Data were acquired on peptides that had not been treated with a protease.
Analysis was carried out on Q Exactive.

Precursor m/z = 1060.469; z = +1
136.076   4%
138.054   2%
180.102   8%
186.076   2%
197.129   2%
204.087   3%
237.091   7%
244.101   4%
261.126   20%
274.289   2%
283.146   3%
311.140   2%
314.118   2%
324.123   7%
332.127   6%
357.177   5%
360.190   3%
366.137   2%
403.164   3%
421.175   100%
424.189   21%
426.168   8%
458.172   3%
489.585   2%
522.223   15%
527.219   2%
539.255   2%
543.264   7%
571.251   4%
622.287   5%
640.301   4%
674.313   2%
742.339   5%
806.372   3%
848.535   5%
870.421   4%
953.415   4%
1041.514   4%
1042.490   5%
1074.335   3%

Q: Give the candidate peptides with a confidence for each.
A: YFDLTPSM(ox)A (99%)

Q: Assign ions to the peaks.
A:
- Y immonium, 136.076
- y2, 237.091
- a2, 283.146
- b2, 311.140
- int(PSM(ox)-H2O), 314.118
- y3, 324.123
- int(PSM(ox)), 332.127
- y4-CH4SO, 357.177
- y4-H2O, 403.164
- y4, 421.175
- b3, 426.168
- y5, 522.223
- b4, 539.255
- b5-H2O, 622.287
- b5, 640.301
- b7-H2O, 806.372
- b8-H2O, 953.415

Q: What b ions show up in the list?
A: b2, b3, b4 and b5.

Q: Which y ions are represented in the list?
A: y2, y3, y4 and y5.